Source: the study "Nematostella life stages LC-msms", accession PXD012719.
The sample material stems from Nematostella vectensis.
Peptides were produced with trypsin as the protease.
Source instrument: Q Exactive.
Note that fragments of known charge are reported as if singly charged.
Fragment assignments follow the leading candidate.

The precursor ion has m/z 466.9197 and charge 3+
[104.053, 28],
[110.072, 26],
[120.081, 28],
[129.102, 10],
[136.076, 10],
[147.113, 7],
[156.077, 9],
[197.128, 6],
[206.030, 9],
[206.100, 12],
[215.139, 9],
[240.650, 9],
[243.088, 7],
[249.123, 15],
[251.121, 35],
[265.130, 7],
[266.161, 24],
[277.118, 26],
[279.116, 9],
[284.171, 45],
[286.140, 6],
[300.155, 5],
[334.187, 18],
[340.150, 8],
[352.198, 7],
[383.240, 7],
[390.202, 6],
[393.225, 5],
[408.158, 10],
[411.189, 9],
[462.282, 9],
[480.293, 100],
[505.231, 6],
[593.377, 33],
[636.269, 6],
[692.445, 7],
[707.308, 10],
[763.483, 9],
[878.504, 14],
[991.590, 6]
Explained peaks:
147.113: y1+
284.171: y2+
383.240: y3+
480.293: y4+
240.650: y4++
593.377: y5+
692.445: y6+
763.483: y7+
878.504: y8+
991.590: y9+
279.116: b2+
408.158: b3+
636.269: b5+
707.308: b6+
129.102: y1-H2O+
266.161: y2-H2O+
462.282: y4-H2O+
251.121: a2+
197.128: int. PV
249.123: int. FE-CO
277.118: int. FE
286.140: int. DAV
300.155: int. LDA
334.187: int. PVH
390.202: int. FEL
505.231: int. FELD
104.053: M immonium
110.072: H immonium
120.081: F immonium
Peptide candidates:
1. MFELDAVIPVHK (very high)
PTMs: none | Calculated monoisotopic mass: 1397.7377 Da | Precursor mass error: -0.3 ppm | Matched intensity: 85% | From protein: C2 domain-containing protein (NEMVEDRAFT_v1g98802, A7RZG6) | Protein positions: 1412-1423 | Protein's organism: Nematostella vectensis